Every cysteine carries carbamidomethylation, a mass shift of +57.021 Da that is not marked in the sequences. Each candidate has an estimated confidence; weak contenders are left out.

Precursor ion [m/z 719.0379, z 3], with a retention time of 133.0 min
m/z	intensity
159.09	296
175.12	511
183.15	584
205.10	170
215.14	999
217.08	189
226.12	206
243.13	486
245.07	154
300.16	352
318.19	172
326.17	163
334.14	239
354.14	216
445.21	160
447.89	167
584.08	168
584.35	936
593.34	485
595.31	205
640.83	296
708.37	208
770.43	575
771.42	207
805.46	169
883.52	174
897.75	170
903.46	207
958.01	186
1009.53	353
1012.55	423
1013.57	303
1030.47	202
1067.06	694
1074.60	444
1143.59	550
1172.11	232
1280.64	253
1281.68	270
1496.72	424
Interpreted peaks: 175.12 y1 +R, 584.35 y5, 770.43 y6 +W, 883.52 y7 +L, 1012.55 y8 +E, 1143.59 y9 +M, 1280.64 y10 +H, 640.83 y10²⁺, 1496.72 y12 +SE, 243.13 b2 +IE, 300.16 b3 +G, 215.14 a2, 205.10 int(GF), 217.08 int(SE), 226.12 int(PQ), 334.14 int(EGF), 354.14 int(SEH), 159.09 imm(W)
Rank 1: IEGFIVSEHMELWPQALR
Estimated confidence: very strong, 99%
Runners-up: none
Precursor mass error: -0.6 ppm
Intensity explained: 55%
Bond coverage: 10 of 17
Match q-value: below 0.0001
Source protein: Oxidoreductase/alcolhol dehydrogenase (Rmet_1849, Q1LM98)
Neutral mass: 2154.092 Da
Residues the ladder does not order: I1-E2, F4-V6, S7-E8, P14-L17

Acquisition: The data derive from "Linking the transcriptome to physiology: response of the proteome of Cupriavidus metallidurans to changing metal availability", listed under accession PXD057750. Source species: Cupriavidus metallidurans CH34. Experimental condition: medium: Tris-buffered mineral salt medium with sodium gluconate. The proteins had been digested by trypsin. Setup: Orbitrap Exploris 480, HCD.